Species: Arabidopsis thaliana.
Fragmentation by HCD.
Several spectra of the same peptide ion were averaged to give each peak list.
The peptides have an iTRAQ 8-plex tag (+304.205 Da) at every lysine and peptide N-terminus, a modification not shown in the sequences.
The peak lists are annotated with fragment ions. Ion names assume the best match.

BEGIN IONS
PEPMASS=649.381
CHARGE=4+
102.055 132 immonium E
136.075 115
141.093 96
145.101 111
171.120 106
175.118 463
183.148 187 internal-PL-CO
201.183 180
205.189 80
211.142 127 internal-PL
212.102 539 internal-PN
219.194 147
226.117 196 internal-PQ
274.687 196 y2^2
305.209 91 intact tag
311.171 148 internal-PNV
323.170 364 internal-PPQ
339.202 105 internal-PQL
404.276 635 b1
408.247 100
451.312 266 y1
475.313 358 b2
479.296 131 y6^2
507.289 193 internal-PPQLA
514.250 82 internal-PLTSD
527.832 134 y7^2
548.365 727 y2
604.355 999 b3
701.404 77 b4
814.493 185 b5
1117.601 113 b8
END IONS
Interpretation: VAEPLTSDLPNVPPQLAPK [99%]
Mods: only the fixed ones
Elemental formula: C104[13C]14H196N28[15N]2O34
Monoisotopic mass: 2593.4941 Da
Matched intensity: 81%
Cleavages seen: 10 of 18
Source protein: Probable mitochondrial-processing peptidase subunit alpha-1, mitochondrial (MPPalpha1, Q9ZU25)
Protein positions: 273-291
Taxon: Arabidopsis thaliana
Stretches of unproven order: T6-D8, L9-V12, P14-A17